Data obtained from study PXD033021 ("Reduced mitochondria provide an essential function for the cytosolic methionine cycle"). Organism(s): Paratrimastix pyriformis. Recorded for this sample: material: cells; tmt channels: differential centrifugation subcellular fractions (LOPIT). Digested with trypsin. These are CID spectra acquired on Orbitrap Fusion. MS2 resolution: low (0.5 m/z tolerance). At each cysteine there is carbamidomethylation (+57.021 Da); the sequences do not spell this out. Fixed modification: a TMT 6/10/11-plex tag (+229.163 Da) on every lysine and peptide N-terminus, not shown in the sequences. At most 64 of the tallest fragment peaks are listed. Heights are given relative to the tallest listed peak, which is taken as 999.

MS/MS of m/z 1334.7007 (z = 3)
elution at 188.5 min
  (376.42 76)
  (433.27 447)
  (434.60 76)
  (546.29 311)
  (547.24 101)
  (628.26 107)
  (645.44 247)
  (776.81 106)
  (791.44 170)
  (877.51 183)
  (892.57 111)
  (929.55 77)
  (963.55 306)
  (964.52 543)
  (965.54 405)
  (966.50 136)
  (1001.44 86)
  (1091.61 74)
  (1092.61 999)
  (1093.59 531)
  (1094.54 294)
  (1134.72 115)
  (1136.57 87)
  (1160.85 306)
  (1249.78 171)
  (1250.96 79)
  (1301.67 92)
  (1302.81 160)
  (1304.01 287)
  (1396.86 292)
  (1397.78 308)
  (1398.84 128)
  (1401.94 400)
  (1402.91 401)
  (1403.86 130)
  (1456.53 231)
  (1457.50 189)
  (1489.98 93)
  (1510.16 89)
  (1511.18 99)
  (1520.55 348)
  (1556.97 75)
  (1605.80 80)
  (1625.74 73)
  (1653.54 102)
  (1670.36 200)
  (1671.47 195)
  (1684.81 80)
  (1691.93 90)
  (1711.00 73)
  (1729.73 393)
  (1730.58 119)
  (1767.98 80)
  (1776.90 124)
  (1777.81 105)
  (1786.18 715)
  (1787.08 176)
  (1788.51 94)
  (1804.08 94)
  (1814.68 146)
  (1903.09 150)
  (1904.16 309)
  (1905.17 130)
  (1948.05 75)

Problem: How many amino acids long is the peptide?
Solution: A total of 34 residues.

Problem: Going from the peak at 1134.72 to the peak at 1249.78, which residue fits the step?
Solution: The peaks are 115.06 apart, matching aspartate (D) with residue mass 115.03.

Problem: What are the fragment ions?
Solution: y1 = 376.42; y2 = 433.27; y3 = 546.29; y4 = 645.44; y6 = 877.51; y7 = 964.52; y9 = 1134.72; y10 = 1249.78; y11 = 1396.86; y27(2+) = 1520.55; b4 = 628.26; b5 = 791.44; b6 = 892.57; b7 = 963.55; b8 = 1092.61; b10 = 1302.81; b11 = 1401.94; b15 = 1804.08; b16 = 1903.09; b23(2+) = 1304.01; b30-18(2+) = 1670.36; y3 M+1 = 547.24; y7 M+1 = 965.54; b8 M+1 = 1093.59; y10 M+1 = 1250.96; y11 M+1 = 1397.78; b11 M+1 = 1402.91

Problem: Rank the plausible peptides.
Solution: {"GILDYTAEPIVSSDIVGCQASSIFDGLSTMVIGK": "99%"}

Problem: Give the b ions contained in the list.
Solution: b4, b5, b6, b7, b8, b10, b11, b15, b16 and b23.

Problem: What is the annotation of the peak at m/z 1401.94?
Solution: m/z: 1401.94 | Ion: b11 | Description: the first 11 residues (GILDYTAEPIV), charge 1+